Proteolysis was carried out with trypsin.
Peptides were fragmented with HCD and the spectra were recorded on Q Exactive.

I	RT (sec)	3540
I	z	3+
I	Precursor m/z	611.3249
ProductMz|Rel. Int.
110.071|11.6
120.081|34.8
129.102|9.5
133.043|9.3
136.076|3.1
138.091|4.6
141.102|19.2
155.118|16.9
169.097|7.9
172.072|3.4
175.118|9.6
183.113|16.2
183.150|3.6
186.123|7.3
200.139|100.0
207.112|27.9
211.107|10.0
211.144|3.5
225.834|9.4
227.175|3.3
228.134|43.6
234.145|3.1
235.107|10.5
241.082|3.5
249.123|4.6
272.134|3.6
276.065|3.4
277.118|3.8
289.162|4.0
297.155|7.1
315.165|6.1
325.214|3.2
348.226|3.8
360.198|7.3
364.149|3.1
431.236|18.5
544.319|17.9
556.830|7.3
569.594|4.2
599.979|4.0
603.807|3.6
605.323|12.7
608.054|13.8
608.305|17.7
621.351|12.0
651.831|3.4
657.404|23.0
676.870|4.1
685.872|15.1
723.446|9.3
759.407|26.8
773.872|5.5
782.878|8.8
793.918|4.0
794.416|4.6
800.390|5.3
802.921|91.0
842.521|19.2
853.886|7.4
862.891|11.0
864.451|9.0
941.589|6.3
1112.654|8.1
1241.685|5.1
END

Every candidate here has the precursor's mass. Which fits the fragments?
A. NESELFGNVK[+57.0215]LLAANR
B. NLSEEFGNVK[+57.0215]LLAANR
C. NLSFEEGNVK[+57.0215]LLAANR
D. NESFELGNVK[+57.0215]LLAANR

NLSFEEGNVK[+57.0215]LLAANR, listed as C. The number of matched b and y ions is 10 for A, 14 for B, 17 for C and 10 for D.

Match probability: 90%
Fragment matches: 120.081 -> Imm-F, 172.072 -> internal GN, 175.118 -> y1, 200.139 -> a2, 207.112 -> internal SF-CO, 211.107 -> b2-NH3, 227.175 -> internal LL, 228.134 -> b2, 235.107 -> internal SF, 249.123 -> internal FE-CO, 272.134 -> y2-NH3, 277.118 -> internal FE, 289.162 -> y2, 297.155 -> b3-H2O, 315.165 -> b3, 360.198 -> y3, 364.149 -> internal SFE, 431.236 -> y4, 544.319 -> y5, 556.830 -> y10²⁺, 605.323 -> precursor-H2O³⁺, 621.351 -> y11²⁺, 657.404 -> y6, 676.870 -> y12-H2O²⁺, 685.872 -> y12²⁺, 759.407 -> y13²⁺, 793.918 -> y14-H2O²⁺, 794.416 -> y14-NH3²⁺, 802.921 -> y14²⁺, 842.521 -> y7, 941.589 -> y8, 1112.654 -> y10, 1241.685 -> y11